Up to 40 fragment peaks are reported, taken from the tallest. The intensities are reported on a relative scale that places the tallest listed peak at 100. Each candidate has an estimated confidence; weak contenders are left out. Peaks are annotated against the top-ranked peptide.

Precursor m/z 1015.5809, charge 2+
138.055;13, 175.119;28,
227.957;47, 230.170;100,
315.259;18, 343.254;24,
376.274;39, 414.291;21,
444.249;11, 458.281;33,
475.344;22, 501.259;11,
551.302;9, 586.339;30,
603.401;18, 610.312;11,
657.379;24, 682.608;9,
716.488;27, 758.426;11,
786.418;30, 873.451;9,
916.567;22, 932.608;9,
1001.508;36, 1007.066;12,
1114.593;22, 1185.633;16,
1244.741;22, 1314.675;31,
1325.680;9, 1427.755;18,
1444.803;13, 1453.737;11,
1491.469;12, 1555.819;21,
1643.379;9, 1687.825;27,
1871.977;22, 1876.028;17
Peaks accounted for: 376.274: y1, 475.344: y2, 603.401: y3, 716.488: y4, 916.567: y6, 1244.741: y9, 458.281: b1, 586.339: b2, 657.379: b3, 786.418: b4, 873.451: b5, 1001.508: b6, 501.259: b6++, 1114.593: b7, 1185.633: b8, 1314.675: b9, 1427.755: b10, 1555.819: b11, 758.426: a4, 1007.066: parent-NH3++, 230.170: tag ion
Interpretation: (tmt)-K(succ)QAESQIAELQVK(tmt)
How sure: 0.90
PTMs: a TMT 6/10/11-plex tag on the N-terminus, succinylation on K1 and a TMT 6/10/11-plex tag on K13; Monoisotopic mass: 2029.1461 Da; Bonds covered: 12 of 12; Measured neutral mass: 2029.147 Da; Residues whose order the peaks leave open: none

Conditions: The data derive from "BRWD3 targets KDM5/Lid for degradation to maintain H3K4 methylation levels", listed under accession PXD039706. The analysed material came from Drosophila melanogaster. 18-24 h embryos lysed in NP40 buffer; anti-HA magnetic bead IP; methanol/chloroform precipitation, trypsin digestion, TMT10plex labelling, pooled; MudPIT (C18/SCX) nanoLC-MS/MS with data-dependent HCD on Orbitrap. The sample: material: embryos; time: 18-24 h after egg laying; extract: anti-HA immunoprecipitation; mixed conditions: BRWD3-HA IP and Oregon-R control IP, 3 replicates each. Protease used: trypsin. Spectra were recorded on Orbitrap Fusion using HCD fragmentation.